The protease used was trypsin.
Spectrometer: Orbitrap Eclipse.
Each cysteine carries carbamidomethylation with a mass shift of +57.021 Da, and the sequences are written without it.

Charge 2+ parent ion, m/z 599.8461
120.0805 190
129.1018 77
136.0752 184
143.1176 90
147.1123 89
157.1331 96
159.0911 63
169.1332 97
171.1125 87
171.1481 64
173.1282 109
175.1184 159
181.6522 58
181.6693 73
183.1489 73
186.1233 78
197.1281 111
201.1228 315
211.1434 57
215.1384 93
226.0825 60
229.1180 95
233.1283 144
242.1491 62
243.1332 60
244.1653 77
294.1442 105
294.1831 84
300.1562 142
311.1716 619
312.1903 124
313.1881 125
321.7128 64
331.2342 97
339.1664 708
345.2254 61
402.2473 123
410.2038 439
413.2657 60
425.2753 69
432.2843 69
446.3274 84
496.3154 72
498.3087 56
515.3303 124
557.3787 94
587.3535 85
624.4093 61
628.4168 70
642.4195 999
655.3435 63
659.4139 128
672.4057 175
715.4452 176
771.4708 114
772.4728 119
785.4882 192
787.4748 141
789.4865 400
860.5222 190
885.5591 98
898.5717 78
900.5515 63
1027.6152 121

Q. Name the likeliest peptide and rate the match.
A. [Gln->pyro-Glu]-QNIAFPLTLAK (prob. 0.99)

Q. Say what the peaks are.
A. 147.1123: y1 | 331.2342: y3 | 432.2843: y4 | 642.4195: y6 | 321.7128: y6^2+ | 789.4865: y7 | 860.5222: y8 | 226.0825: b2 | 339.1664: b3 | 410.2038: b4 | 129.1018: y1-18 | 201.1228: y2-17 | 624.4093: y6-18 | 771.4708: y7-18 | 311.1716: a3 | 183.1489: PL-28 internal | 197.1281: LT-18 internal | 211.1434: PL internal | 215.1384: LT internal | 294.1831: PLT-18 internal | 312.1903: PLT internal | 425.2753: PLTL internal | 496.3154: PLTLA internal | 120.0805: immonium F
Further peaks fit a co-eluting peptide: VAELLDIVGLR [z=2] - 171.1125: b2 | 175.1184: y1 | 300.1562: b3 | 345.2254: y3 | 557.3787: y5 | 672.4057: y6 | 785.4882: y7 | 898.5717: y8 | 1027.6152: y9